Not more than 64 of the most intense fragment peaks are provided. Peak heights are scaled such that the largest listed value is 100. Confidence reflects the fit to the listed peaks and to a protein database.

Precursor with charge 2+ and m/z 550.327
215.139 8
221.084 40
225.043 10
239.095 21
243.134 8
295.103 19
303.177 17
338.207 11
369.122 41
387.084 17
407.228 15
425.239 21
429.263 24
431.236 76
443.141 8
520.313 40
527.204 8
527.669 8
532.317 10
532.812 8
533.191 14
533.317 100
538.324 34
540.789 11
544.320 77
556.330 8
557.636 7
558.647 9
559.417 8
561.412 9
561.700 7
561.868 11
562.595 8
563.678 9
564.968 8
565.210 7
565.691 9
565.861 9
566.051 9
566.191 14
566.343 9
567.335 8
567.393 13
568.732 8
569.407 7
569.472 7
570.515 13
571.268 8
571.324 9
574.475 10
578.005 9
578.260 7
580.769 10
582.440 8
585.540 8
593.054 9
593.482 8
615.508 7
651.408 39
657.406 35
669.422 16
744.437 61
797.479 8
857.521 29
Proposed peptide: EILSLIQQR (confidence 99%)
Intensity explained: 42%
Bond coverage: 6 of 8
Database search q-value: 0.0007
Protein: Exocyst complex component 3-like protein 2 (EXOC3L2, Q2M3D2)
Residues: 177-185
Observed mass: 1098.639 Da
Ion assignments:
215.139 8 a2
221.084 40 unknown
225.043 10 unknown
239.095 21 unknown
243.134 8 b2
295.103 19 unknown
303.177 17 y2
338.207 11 b3-H2O
369.122 41 unknown
387.084 17 unknown
407.228 15 unknown
425.239 21 b4-H2O
429.263 24 y7++
431.236 76 y3
443.141 8 unknown
520.313 40 unknown
527.204 8 unknown
527.669 8 unknown
532.317 10 unknown
532.812 8 unknown
533.191 14 unknown
533.317 100 unknown
538.324 34 b5-H2O
540.789 11 unknown
544.320 77 y4
556.330 8 b5
557.636 7 unknown
558.647 9 unknown
559.417 8 unknown
561.412 9 unknown
561.700 7 unknown
561.868 11 unknown
562.595 8 unknown
563.678 9 unknown
564.968 8 unknown
565.210 7 unknown
565.691 9 unknown
565.861 9 unknown
566.051 9 unknown
566.191 14 unknown
566.343 9 unknown
567.335 8 unknown
567.393 13 unknown
568.732 8 unknown
569.407 7 unknown
569.472 7 unknown
570.515 13 unknown
571.268 8 unknown
571.324 9 unknown
574.475 10 unknown
578.005 9 unknown
578.260 7 unknown
580.769 10 unknown
582.440 8 unknown
585.540 8 unknown
593.054 9 unknown
593.482 8 unknown
615.508 7 unknown
651.408 39 b6-H2O
657.406 35 y5
669.422 16 b6
744.437 61 y6
797.479 8 b7
857.521 29 y7

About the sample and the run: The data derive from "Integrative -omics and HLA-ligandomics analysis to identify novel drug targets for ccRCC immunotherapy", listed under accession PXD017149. The material is from Homo sapiens. HLA ligandomics of clear cell renal cell carcinoma tumors, paired non-tumor kidney tissue and benign tissues was used to find tumor-exclusive HLA-presented peptides. These were intersected with ccRCC-enriched pathway genes from transcriptomics to propose immunotherapy targets. No enzymatic digestion preceded the measurement of these peptides. Which instrument and fragmentation? LTQ Orbitrap and CID.